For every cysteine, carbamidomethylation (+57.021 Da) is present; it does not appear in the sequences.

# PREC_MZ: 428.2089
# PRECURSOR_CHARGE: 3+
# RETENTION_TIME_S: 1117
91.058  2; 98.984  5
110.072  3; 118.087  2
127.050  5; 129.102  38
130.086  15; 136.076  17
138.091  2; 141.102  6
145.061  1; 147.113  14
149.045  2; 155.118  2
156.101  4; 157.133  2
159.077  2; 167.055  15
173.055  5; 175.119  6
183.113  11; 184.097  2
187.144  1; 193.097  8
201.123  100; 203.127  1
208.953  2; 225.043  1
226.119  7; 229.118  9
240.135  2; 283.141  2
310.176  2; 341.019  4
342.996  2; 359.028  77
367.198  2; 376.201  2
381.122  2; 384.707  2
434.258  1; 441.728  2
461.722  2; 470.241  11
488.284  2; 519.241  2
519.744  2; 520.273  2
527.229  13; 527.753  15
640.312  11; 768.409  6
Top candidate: DLDGNKLCGYK, 0.99
Elemental formula: C54H87N15O19S; Calculated mass: 1281.6023 Da; Precursor error: +2.0 ppm; Intensity explained: 59%; Backbone bonds with an ion: 9 of 10; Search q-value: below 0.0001; From protein: Glyoxalase family protein (CCNA_00157, A0A0H3C5B2); Species: Caulobacter vibrioides; Order not fixed by the main ion series: D1-L2
Explained peaks: y1-18 (129.102), y1-17 (130.086), immonium Y (136.076), internal DG-28 (145.061), y1 (147.113), internal DG (173.055), a2 (201.123), b2 (229.118), y2 (310.176), y3 (367.198), internal CGY (381.122), y6^2 (384.707), y7^2 (441.728), y8-17^2 (461.722), y8^2 (470.241), y9-17^2 (519.241), y9-17^2+i (519.744), y4 (527.229), y9^2 (527.753), y5 (640.312), y6 (768.409)

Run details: The origin of the sample is Caulobacter vibrioides. Formaldehyde-crosslinked cells grown in M2G with xylose were lysed (French press, Triton X-100), anti-FLAG magnetic bead pull-down, on-bead trypsin digestion, C18 cleanup, LC-MS/MS on Q Exactive Plus. Sample conditions: strain: NA1000 derivative; material: cells; extract: anti-FLAG co-immunoprecipitation after formaldehyde crosslinking. The protease here was trypsin. Fragmentation by HCD; spectra measured on Q Exactive Plus.